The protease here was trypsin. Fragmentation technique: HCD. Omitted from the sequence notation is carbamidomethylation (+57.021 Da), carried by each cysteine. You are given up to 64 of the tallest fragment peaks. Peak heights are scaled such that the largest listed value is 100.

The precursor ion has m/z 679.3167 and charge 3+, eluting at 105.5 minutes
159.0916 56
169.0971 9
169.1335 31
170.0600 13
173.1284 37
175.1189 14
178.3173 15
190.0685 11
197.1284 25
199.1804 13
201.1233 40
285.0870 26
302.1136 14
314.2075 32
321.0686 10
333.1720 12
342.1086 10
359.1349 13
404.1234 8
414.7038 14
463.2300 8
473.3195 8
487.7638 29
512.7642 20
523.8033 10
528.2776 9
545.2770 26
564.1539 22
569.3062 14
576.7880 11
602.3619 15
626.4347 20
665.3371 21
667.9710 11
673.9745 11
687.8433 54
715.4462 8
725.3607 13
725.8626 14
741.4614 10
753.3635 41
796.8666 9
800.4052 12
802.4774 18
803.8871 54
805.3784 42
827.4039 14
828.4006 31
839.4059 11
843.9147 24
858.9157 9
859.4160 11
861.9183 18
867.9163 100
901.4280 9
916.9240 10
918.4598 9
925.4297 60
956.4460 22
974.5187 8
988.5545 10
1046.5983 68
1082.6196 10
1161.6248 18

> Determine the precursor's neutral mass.
Evaluating 3 × (m/z − 1.00728) gives 2034.928 Da.

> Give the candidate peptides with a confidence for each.
WDGATMGLDDMINEGVRR (prob. 99%)

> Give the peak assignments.
m/z 159.0916: Imm-W
m/z 175.1189: y1
m/z 302.1136: b2
m/z 359.1349: b3
m/z 487.7638: y8^2
m/z 545.2770: y9^2
m/z 687.8433: y12^2
m/z 753.3635: y13^2
m/z 803.8871: y14^2
m/z 839.4059: y15^2
m/z 858.9157: y16-H2O^2
m/z 859.4160: y16-H2O^2 M+1
m/z 867.9163: y16^2
m/z 916.9240: y17-NH3^2
m/z 925.4297: y17^2
m/z 974.5187: y8

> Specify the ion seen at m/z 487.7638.
m/z: 487.7638 | Ion: y8^2 | Description: the last 8 residues (MINEGVRR), charge 2+

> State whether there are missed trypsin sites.
Yes, 1: after R17.

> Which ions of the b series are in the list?
b2 and b3.

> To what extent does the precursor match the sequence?
A theoretical m/z of 679.3157 puts the error at +1.5 ppm.